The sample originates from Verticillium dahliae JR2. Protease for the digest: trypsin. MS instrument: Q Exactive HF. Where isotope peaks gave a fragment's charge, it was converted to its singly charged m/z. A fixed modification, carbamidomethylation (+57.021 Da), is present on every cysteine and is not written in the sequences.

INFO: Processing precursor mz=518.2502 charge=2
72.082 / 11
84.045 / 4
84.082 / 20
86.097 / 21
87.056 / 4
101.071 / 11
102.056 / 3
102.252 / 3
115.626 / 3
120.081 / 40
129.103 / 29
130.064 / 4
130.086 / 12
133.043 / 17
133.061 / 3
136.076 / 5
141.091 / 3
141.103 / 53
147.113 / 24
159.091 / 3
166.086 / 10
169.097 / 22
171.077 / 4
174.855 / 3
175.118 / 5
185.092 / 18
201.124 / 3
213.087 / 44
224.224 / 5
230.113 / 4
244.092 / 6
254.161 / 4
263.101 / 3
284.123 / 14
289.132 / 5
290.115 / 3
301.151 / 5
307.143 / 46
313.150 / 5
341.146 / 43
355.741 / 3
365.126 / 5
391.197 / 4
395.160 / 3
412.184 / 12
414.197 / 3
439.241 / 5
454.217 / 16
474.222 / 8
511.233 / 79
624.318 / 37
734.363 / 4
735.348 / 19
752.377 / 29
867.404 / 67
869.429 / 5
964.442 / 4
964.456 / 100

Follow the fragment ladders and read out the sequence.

The precursor's neutral mass is 1034.486 Da, given m/z 518.2502 and charge 2+.

Reading from the C-terminal end, the y series starts at water plus a proton (19.018):
y1 147.113: +128.095 = K
y2 307.143: +160.030 = C(+57.02)
y3 454.217: +147.074 = F
y4 511.233: +57.016 = G
y5 624.318: +113.085 = L/I
y6 752.377: +128.059 = Q
y7 867.404: +115.027 = D
y8 964.456: +97.052 = P
Delta (MH+ - last y): 71.04 = A

b series, read from the N-terminus, beginning at a proton (1.007):
b2 169.097: +168.090 = possibly A + P
b3 284.123: +115.026 = D
b4 412.184: +128.061 = Q

The assignment is APDQIGFCK, and calculation gives its mass as 1034.486 Da. Note that the steps do not separate L from I.

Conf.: 0.99
Assignments: Q-NH3 immonium (84.05), K-NH3 immonium (84.08), L/I immonium (86.10), Q immonium (101.07), F immonium (120.08), y1-H2O (129.10), y1-NH3 (130.09), C(cam) immonium (133.04), a2 (141.10), y1 (147.11), b2 (169.10), internal PD-CO (185.09), internal PD (213.09), internal DQ (244.09), b3 (284.12), y2-H2O (289.13), y2-NH3 (290.12), y2 (307.14), internal PDQ (341.15), internal GFC (365.13), b4-NH3 (395.16), b4 (412.18), internal DQIG (414.20), y3 (454.22), y8-NH3++ (474.22), y4 (511.23), y5 (624.32), y6-NH3 (735.35), y6 (752.38), y7 (867.40), y8 (964.46)